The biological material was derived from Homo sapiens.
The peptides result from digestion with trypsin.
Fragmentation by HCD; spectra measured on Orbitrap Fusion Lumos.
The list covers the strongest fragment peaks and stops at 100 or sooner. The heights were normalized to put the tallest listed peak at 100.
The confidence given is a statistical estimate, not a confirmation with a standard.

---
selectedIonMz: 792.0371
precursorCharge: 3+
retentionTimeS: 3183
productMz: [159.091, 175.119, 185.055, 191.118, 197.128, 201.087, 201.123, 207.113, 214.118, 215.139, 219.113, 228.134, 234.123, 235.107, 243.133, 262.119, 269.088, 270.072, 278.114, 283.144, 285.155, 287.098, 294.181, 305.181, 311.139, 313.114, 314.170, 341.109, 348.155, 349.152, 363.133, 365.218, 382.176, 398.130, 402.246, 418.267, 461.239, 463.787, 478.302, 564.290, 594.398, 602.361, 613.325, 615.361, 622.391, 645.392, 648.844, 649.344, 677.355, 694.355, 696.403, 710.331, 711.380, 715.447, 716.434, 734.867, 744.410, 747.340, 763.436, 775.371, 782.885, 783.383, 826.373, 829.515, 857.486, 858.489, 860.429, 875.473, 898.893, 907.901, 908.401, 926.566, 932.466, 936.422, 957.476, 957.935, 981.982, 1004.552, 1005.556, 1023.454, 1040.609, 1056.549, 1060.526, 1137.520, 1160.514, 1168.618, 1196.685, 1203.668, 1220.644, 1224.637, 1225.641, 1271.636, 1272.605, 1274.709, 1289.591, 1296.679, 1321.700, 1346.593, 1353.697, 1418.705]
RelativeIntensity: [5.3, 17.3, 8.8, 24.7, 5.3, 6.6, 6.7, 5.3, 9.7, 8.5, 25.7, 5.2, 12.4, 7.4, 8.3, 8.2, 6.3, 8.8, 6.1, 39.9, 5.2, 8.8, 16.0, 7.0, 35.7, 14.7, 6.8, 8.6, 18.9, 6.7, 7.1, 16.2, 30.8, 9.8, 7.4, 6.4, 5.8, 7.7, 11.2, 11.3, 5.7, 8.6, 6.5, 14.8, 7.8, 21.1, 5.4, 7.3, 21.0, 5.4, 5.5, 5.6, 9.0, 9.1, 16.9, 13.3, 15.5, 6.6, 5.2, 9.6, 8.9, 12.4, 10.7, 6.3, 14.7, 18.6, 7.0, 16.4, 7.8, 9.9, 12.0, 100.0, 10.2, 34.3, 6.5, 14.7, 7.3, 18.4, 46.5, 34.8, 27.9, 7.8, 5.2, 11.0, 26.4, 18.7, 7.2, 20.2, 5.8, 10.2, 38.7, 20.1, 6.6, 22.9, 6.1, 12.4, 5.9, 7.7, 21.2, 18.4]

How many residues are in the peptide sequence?
19 residues long.

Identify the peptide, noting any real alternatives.
FAELVYTGFWHSPEC(cam)EFVR (0.99)

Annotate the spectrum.
- 159.09: imm(W)
- 175.12: y1
- 191.12: a2
- 219.11: b2
- 348.16: b3
- 461.24: b4
- 710.33: y5
- 747.34: y11++
- 826.37: y13++
- 898.89: y14-H2O++
- 907.90: y14++
- 908.40: y14++ isotope
- 936.42: y7
- 1023.45: y8
- 1160.51: y9
- 1346.59: y10

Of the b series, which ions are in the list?
b2, b3 and b4.

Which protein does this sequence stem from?
Argininosuccinate synthase (ASS1, P00966), residues 317 to 335.

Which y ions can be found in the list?
y1, y5, y7, y8, y9, y10, y11, y13 and y14.

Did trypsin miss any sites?
Missed sites: 0.